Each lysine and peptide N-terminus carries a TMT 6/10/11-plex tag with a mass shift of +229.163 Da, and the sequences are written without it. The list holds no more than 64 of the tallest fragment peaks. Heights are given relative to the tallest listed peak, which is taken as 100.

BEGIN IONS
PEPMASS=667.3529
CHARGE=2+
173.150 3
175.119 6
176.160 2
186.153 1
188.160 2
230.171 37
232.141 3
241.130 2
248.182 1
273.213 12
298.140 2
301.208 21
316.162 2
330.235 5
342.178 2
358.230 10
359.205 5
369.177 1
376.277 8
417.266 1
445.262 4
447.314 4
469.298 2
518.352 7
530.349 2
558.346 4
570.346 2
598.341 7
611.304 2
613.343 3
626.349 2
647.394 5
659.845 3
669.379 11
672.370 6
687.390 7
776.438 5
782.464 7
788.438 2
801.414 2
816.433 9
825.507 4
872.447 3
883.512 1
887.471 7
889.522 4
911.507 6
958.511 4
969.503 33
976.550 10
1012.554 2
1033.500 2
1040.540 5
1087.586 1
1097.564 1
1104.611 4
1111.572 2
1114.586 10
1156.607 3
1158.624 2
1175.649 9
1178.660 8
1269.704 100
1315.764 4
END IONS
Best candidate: APAEALETM(ox)R [secure]
PTMs: oxidation on M9; Chemical formula: C53[13C]4H97N14[15N]O19S; Precursor mass error: +0.2 ppm; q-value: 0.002; From protein: Microtubule-associated protein (MAP4, A0A8C0P3H4); Protein positions: 352-361; Precursor neutral mass: 1332.691 Da; Residues whose order the peaks leave open: P2-A3
Fragment assignments:
175.119 y1
1033.500 y9
301.208 b1
469.298 b3
598.341 b4
669.379 b5
782.464 b6
911.507 b7
1012.554 b8
359.205 y3-CH4SO
672.370 y6-CH4SO
801.414 y7-CH4SO
872.447 y8-CH4SO
969.503 y9-CH4SO
273.213 a1
570.346 a4
883.512 a7
230.171 tag ion

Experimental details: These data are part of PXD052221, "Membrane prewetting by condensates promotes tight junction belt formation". The specimen is from Canis lupus familiaris. Experimental condition: strain: MDCK-II. The proteins underwent trypsin digestion. Spectra from Orbitrap Fusion Lumos.